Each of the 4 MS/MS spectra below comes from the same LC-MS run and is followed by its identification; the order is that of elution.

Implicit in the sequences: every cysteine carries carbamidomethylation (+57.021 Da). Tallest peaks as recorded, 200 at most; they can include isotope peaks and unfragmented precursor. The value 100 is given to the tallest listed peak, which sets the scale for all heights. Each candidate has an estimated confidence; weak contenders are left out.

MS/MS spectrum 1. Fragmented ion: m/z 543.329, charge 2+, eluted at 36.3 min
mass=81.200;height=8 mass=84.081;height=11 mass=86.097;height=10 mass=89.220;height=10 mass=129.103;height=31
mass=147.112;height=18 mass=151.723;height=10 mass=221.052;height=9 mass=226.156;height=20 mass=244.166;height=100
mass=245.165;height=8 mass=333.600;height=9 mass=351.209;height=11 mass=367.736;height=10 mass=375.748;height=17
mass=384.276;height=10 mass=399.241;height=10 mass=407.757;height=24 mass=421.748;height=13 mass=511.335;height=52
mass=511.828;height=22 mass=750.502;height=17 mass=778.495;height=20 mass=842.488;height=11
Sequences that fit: {"RVKPM[Oxidation]TLPK": "fairly confident"}
Calculated monoisotopic mass: 1084.6427 Da
Taxon: Streptococcus pneumoniae
Residues whose order the peaks leave open: R1-K3, P4-L7
Peak annotations:
* 147.112 = y1+
* 244.166 = y2+
* 384.276 = b3+
* 842.488 = b7+
* 421.748 = b7++
* 129.103 = y1-H2O+
* 226.156 = y2-H2O+
* 778.495 = b7-CH4SO+
* 84.081 = imm K-NH3
* 86.097 = imm L/I

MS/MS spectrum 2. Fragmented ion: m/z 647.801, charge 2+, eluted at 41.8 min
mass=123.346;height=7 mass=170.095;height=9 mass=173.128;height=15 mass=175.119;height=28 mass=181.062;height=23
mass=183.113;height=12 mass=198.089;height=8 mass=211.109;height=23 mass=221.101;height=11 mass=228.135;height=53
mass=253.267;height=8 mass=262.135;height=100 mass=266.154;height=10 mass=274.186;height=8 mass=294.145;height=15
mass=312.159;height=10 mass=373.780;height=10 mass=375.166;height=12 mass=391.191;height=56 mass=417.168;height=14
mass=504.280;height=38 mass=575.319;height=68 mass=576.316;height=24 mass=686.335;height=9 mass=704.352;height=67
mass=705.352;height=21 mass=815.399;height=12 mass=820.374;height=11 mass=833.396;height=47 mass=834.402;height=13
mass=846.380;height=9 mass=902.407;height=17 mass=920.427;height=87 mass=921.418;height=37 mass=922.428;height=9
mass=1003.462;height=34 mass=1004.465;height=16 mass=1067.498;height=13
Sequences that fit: {"LNM[Oxidation]SEEAIESR": "confident"}
Calculated monoisotopic mass: 1293.5871 Da
Taxon: Streptococcus pneumoniae
Residues whose order the peaks leave open: L1-N2, E9-S10
Peak annotations:
* 175.119 = y1+
* 391.191 = y3+
* 504.280 = y4+
* 575.319 = y5+
* 704.352 = y6+
* 833.396 = y7+
* 920.427 = y8+
* 228.135 = b2+
* 375.166 = b3+
* 686.335 = y6-H2O+
* 815.399 = y7-H2O+
* 902.407 = y8-H2O+
* 1003.462 = y9-CH4SO+
* 211.109 = b2-NH3+
* 705.352 = y6+ isotope
* 834.402 = y7+ isotope
* 1004.465 = y9-CH4SO+ isotope

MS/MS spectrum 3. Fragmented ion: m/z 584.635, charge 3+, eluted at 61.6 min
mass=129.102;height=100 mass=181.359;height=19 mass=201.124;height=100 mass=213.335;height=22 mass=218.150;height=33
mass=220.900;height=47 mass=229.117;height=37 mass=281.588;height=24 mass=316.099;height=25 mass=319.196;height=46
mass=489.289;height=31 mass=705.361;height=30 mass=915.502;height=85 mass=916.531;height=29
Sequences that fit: {"VEEM[Oxidation]GFKPLTDAVTAK": "fairly confident"}
Calculated monoisotopic mass: 1750.8811 Da
Taxon: Streptococcus pneumoniae
Residues whose order the peaks leave open: V1-E2, E3-K7, P8-V13, A15-K16
Peak annotations:
* 218.150 = y2+
* 319.196 = y3+
* 915.502 = y9+
* 229.117 = b2+
* 129.102 = y1-H2O+
* 201.124 = a2+

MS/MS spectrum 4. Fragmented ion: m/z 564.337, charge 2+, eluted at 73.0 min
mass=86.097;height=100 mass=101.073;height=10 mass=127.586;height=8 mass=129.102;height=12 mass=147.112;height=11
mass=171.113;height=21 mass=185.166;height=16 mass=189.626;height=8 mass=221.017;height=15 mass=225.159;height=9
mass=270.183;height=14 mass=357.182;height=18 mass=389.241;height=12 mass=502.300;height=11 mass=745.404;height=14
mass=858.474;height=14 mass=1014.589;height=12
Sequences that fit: {"IGVIENLLEK": "confident"}
Calculated monoisotopic mass: 1126.6598 Da
Taxon: Streptococcus pneumoniae
Residues whose order the peaks leave open: E5-L7, L8-E9
Peak annotations:
* 147.112 = y1+
* 389.241 = y3+
* 745.404 = y6+
* 1014.589 = y9+
* 171.113 = b2+
* 270.183 = b3+
* 129.102 = y1-H2O+
* 86.097 = imm L/I

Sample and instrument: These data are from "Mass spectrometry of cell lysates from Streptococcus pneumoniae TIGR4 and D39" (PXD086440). Species in the dataset: Streptococcus pneumoniae TIGR4 and Streptococcus pneumoniae D39. Filtered lysates separated on Superdex 75 SEC; fractions 4-5 concentrated (10 kDa cutoff), run on 12% SDS-PAGE, Coomassie-stained bands excised and trypsin-digested; LC-MS/MS on Q Exactive HF. Digestion of the proteins employed trypsin. Instrument = Q Exactive HF.